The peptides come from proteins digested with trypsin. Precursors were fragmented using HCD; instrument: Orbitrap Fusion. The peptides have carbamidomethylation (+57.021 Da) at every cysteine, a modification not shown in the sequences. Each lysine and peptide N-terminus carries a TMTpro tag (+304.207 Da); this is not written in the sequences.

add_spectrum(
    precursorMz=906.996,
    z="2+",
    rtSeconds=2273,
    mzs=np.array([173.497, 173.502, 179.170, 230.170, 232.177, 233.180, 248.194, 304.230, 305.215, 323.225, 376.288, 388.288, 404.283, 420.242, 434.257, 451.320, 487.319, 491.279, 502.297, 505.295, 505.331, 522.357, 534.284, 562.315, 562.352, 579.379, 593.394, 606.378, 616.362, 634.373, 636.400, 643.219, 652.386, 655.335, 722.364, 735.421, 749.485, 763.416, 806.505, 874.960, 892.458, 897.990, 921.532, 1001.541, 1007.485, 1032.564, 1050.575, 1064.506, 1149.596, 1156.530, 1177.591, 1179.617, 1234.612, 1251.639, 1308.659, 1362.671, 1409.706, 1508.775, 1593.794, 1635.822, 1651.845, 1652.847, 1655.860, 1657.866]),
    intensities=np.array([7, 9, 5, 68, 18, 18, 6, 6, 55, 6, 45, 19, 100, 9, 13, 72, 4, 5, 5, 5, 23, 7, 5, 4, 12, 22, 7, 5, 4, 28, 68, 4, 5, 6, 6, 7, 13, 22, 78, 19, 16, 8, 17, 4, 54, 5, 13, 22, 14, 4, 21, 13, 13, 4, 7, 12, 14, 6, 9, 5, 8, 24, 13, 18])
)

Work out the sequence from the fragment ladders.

The precursor ion at m/z 906.996 carries charge 2+, so its neutral mass is 1811.977 Da.

With water plus a proton (19.018) as the starting point, the y ladder from the C-terminus reads:
y1 451.320: +432.302 = K(+304.21)
y2 579.379: +128.059 = Q
y3 636.400: +57.021 = G
y4 749.485: +113.085 = L/I
y5 806.505: +57.020 = G
y6 921.532: +115.027 = D
y7 1050.575: +129.043 = E
y8 1179.617: +129.042 = E
y9 1308.659: +129.042 = E
y10 1409.706: +101.047 = T
What remains between the final y ion and the whole peptide (MH+)? 403.28 = V with the terminal +304.21

Take a proton (1.007) as the start and read the b series from the N-terminus:
b1 404.283: +403.276 = V with the terminal +304.21
b2 505.331: +101.048 = T
b3 634.373: +129.042 = E
b4 763.416: +129.043 = E
b5 892.458: +129.042 = E
b6 1007.485: +115.027 = D
b7 1064.506: +57.021 = G
b8 1177.591: +113.085 = L/I
b9 1234.612: +57.021 = G
b10 1362.671: +128.059 = Q
Taking water and the last b ion from MH+ leaves 432.30 = K(+304.21)

Matched to VTEEEDGLGQK, 1811.976 Da calc. The masses do not tell L from I, so that choice is not read from the ladders.

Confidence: 99%
Assigned peaks: 451.32 [y1], 579.38 [y2], 636.40 [y3], 749.49 [y4], 806.51 [y5], 921.53 [y6], 1050.58 [y7], 1179.62 [y8], 1308.66 [y9], 1409.71 [y10], 404.28 [b1], 505.33 [b2], 634.37 [b3], 763.42 [b4], 892.46 [b5], 1007.49 [b6], 1064.51 [b7], 1177.59 [b8], 1234.61 [b9], 1362.67 [b10], 562.35 [y2-NH3], 1032.56 [y7-H2O], 487.32 [b2-H2O], 616.36 [b3-H2O], 376.29 [a1], 606.38 [a3], 735.42 [a4], 1149.60 [a8], 897.99 [parent-H2O²⁺], 305.22 [whole tag]